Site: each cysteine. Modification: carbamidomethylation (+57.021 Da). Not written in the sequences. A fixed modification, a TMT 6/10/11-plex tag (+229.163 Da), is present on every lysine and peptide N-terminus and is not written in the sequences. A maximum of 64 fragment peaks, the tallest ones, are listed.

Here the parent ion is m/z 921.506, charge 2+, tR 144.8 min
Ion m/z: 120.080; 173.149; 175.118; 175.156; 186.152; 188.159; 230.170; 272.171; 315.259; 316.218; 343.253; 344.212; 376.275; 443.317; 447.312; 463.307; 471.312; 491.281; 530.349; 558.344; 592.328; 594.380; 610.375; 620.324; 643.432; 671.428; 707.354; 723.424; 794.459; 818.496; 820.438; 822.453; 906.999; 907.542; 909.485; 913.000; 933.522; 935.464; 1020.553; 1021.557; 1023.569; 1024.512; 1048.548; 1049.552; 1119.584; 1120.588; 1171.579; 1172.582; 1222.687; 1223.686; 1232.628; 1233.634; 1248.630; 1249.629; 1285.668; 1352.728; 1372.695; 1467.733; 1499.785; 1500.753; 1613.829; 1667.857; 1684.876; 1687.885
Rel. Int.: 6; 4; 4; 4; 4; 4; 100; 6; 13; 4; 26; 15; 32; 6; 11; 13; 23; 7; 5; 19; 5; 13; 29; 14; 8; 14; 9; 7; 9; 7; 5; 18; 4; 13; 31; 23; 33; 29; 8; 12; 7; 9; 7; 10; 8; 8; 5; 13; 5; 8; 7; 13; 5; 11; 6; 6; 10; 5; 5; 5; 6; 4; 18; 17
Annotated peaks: [(120.08, "imm(F)"), (230.17, "whole tag"), (316.22, "a1"), (344.21, "b1"), (376.28, "y1"), (447.31, "y2"), (491.28, "b2"), (592.33, "a3"), (594.38, "y3"), (620.32, "b3"), (707.35, "b4"), (723.42, "y4"), (794.46, "y5"), (820.44, "b5"), (907.54, "y6"), (935.46, "b6"), (1020.55, "a7"), (1048.55, "b7"), (1119.58, "b8"), (1120.59, "b8 13C"), (1222.69, "y9"), (1248.63, "b9")]
Proposed peptide: NFESLDLAEFAK
Confidence: secure, 99%
Mods: only the fixed ones
Elemental formula: C79[13C]8H134N16[15N]2O25
Explained intensity: 40%
Cleavages seen: 11 of 11
Organism: Felis catus
Observed mass: 1840.997 Da

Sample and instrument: Sample from Felis catus. Sample conditions: material: kidney cortex. Digestion enzyme: trypsin. These spectra were measured on Orbitrap Fusion Lumos.